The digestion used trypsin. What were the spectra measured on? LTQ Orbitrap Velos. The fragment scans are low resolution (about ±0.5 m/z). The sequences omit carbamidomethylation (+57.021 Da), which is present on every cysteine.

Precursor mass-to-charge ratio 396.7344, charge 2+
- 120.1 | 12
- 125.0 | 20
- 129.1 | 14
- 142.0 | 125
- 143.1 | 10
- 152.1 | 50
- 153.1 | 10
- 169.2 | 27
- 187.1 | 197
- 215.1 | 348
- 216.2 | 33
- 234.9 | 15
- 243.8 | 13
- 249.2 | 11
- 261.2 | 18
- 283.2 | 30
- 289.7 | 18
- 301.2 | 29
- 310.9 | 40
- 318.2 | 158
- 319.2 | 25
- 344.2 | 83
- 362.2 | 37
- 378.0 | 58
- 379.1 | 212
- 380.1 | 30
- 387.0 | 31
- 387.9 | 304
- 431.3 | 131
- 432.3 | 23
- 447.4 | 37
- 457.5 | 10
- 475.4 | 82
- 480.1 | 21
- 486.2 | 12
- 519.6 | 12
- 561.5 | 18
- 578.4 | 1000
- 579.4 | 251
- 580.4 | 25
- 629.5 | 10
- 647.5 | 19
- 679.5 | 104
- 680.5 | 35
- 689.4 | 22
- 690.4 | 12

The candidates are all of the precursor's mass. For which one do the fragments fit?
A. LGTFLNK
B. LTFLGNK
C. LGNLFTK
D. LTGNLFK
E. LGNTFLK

Candidate B.

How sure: almost certain, 99%
What each peak is: 578.4: y5, 215.1: b2, 387.9: parent-H2O^2, 579.4: y5 M+1, 187.1: a2, 318.2: y3, 431.3: y4, 679.5: y6, 344.2: b3-H2O, 475.4: b4, 362.2: b3, 680.5: y6 M+1, 301.2: y3-NH3, 432.3: y4 M+1, 261.2: y2